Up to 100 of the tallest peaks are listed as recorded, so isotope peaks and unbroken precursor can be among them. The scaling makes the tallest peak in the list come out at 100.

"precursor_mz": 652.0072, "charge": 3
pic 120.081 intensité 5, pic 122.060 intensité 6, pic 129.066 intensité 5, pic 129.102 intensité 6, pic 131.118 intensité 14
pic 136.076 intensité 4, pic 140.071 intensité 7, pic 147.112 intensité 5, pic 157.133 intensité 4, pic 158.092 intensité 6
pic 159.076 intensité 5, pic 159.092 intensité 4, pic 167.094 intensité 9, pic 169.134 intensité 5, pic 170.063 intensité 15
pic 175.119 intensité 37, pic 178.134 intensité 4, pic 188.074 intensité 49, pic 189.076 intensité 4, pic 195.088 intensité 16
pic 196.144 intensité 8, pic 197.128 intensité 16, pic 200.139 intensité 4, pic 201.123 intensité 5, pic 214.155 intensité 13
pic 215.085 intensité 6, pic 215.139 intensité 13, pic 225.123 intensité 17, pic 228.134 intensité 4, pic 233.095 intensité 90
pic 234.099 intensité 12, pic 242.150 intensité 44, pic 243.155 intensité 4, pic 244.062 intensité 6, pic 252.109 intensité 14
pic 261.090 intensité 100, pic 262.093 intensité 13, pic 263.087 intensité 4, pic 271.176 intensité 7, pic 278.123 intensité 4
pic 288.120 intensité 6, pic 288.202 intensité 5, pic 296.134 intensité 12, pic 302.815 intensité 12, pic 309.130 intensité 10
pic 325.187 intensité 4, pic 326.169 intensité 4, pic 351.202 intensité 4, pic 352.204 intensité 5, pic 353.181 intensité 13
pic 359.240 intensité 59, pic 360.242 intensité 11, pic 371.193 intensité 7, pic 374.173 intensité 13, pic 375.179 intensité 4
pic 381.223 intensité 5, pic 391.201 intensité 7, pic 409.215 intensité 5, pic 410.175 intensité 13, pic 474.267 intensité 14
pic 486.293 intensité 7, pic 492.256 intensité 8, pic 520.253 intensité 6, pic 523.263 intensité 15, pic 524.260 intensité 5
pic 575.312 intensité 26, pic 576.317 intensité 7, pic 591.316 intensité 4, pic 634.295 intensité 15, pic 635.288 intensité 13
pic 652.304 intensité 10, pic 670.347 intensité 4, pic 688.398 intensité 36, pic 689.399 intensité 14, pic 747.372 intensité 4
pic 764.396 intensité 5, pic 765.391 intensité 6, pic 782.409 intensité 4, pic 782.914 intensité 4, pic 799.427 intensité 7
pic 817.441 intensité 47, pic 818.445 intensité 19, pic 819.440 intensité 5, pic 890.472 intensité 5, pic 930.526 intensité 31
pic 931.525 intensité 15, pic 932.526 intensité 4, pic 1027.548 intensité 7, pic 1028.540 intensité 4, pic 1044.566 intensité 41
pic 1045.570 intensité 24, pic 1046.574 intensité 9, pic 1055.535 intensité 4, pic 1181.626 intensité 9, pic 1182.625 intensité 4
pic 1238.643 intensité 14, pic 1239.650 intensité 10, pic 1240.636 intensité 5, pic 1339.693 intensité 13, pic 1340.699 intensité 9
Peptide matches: {"MELQITGHNIELTDALR": "99%"}
Modified residues: none
Mass error: +0.4 ppm
Bond coverage: 14 of 16
Source protein: Ribosome hibernation promoting factor (PMI3647, B4EXJ7)
Residues: 1-17
Species: Proteus mirabilis
Observed mass: 1953.000 Da
Fragment assignments: 158.092 -> y1-NH3+, 159.076 -> internal-TG, 167.094 -> internal-GH-CO, 175.119 -> y1+, 195.088 -> internal-GH, 197.128 -> internal-IT-H2O, 200.139 -> internal-NI-CO, 214.155 -> internal-LQ-CO, 215.139 -> internal-IT, 228.134 -> internal-NI, 233.095 -> a2+, 234.099 -> a2+ isotope, 242.150 -> internal-LQ, 243.155 -> internal-LQ isotope, 252.109 -> internal-HN, 261.090 -> b2+, 262.093 -> b2+ isotope, 271.176 -> y2-NH3+, 278.123 -> internal-TGH-H2O, 288.120 -> internal-TDA, 288.202 -> y2+, 296.134 -> internal-TGH, 309.130 -> internal-GHN, 353.181 -> internal-ELQ-H2O, 359.240 -> y3+, 360.242 -> y3+ isotope, 371.193 -> internal-ELQ, 374.173 -> b3+, 375.179 -> b3+ isotope, 410.175 -> internal-TGHN, 474.267 -> y4+, 575.312 -> y5+, 576.317 -> y5+ isotope, 591.316 -> y10++, 670.347 -> y12++, 688.398 -> y6+, 689.399 -> y6+ isotope, 782.409 -> y14-NH3++, 782.914 -> y14-NH3++ isotope, 799.427 -> y7-H2O+, 817.441 -> y7+, 818.445 -> y7+ isotope, 930.526 -> y8+, 931.525 -> y8+ isotope, 932.526 -> y8+ 2nd isotope, 1027.548 -> y9-NH3+, 1044.566 -> y9+, 1045.570 -> y9+ isotope, 1046.574 -> y9+ 2nd isotope, 1181.626 -> y10+, 1182.625 -> y10+ isotope, 1238.643 -> y11+, 1239.650 -> y11+ isotope, 1339.693 -> y12+, 1340.699 -> y12+ isotope

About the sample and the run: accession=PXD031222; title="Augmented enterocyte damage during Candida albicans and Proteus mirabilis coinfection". Species listed for the study: Candida albicans and Proteus mirabilis HI4320. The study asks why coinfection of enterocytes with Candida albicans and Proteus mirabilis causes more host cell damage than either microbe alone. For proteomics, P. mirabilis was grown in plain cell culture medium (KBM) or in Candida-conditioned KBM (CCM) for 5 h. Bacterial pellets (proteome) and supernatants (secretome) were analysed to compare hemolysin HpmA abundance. Enzymatic digestion was performed using trypsin. The instrument was Q Exactive HF.